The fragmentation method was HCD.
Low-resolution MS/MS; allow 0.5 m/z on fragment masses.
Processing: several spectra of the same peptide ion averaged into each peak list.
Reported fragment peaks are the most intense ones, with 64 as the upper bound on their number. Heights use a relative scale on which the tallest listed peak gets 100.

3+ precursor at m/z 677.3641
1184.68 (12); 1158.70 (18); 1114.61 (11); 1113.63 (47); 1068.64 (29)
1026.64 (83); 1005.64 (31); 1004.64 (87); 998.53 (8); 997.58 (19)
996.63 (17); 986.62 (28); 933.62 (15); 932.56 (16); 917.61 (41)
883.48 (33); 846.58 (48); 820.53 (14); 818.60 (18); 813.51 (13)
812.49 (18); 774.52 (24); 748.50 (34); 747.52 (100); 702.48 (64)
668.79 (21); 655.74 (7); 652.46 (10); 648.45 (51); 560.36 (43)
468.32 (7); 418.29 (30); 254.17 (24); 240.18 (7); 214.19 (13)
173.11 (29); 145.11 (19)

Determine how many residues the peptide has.
The peptide is 22 residues long.

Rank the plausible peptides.
- RFSGTVVVASPGVAAAAAGADR, 99%

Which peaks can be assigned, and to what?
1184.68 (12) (y14); 1158.70 (18) (b12); 1114.61 (11) (y13 isotope); 1113.63 (47) (y13); 1068.64 (29) (unknown)
1026.64 (83) (y12); 1005.64 (31) (b10 isotope); 1004.64 (87) (b10); 998.53 (8) (unknown); 997.58 (19) (unknown)
996.63 (17) (unknown); 986.62 (28) (b10-H2O); 933.62 (15) (unknown); 932.56 (16) (unknown); 917.61 (41) (b9)
883.48 (33) (unknown); 846.58 (48) (b8); 820.53 (14) (y19 2+); 818.60 (18) (a8); 813.51 (13) (unknown)
812.49 (18) (unknown); 774.52 (24) (unknown); 748.50 (34) (b7 isotope); 747.52 (100) (b7); 702.48 (64) (y8)
668.79 (21) (unknown); 655.74 (7) (b14-H2O 2+); 652.46 (10) (unknown); 648.45 (51) (b6); 560.36 (43) (y6)
468.32 (7) (unknown); 418.29 (30) (y4); 254.17 (24) (unknown); 240.18 (7) (unknown); 214.19 (13) (unknown)
173.11 (29) (unknown); 145.11 (19) (unknown)

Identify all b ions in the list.
b6, b7, b8, b9, b10 and b12.

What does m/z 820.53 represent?
Assignment for m/z 820.53: y19 2+, i.e. the last 19 residues (GTVVVASPGVAAAAAGADR), charge 2+.

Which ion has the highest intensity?
That peak, m/z 747.52, is b7: the first 7 residues (RFSGTVV), charge 1+.